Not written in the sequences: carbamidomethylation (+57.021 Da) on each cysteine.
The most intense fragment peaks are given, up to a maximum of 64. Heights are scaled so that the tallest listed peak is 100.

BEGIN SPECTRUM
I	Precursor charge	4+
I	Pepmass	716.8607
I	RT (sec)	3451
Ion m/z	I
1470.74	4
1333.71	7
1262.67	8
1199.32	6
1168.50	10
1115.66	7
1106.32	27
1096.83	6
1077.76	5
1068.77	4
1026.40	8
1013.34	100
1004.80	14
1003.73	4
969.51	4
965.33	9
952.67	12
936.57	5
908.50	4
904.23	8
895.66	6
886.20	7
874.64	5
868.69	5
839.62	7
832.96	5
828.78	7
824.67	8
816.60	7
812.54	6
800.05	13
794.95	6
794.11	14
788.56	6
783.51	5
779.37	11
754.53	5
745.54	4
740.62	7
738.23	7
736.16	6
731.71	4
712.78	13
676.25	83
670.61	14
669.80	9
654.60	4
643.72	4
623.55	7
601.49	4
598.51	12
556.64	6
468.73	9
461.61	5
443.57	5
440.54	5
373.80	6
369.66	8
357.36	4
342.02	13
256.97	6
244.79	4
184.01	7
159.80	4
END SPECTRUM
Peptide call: TGPIVWGEPGTNGQHAFYQLIHQGTR
Confidence in the match: 99%
Could also be: none in contention
Modifications: none
Elemental formula: C129H190N38O37
Theoretical neutral mass: 2863.4154 Da
Bond coverage: 13 of 25
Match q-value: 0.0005
Protein: Glucose-6-phosphate isomerase (GPI, A0ABM5EUY0)
Measured neutral mass: 2863.414 Da
Residues whose order the peaks leave open: T1-I4, G7-E8, P9-N12, G13-Q14, Q23-R26
Assignments: b4 (369.66) | y4 (461.61) | y5 (598.51) | b6 (654.60) | p-H2O(4+) (712.78) | y12(2+) (736.16) | y13(2+) or y21(3+) (800.05) | y7 (824.67) | y14(2+) (828.78) | y8 (952.67) | y18(2+) (1013.34) | y20(2+) (1106.32) | y9 (1115.66) | y21(2+) (1199.32) | y10 (1262.67) | y11 (1333.71) | y12 (1470.74)

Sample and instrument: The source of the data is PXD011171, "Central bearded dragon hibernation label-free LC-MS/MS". Sample from Pogona vitticeps. The enzyme used for digestion was trypsin. Which instrument? Orbitrap Fusion Lumos. Expect fragment mass errors of up to 0.5 m/z.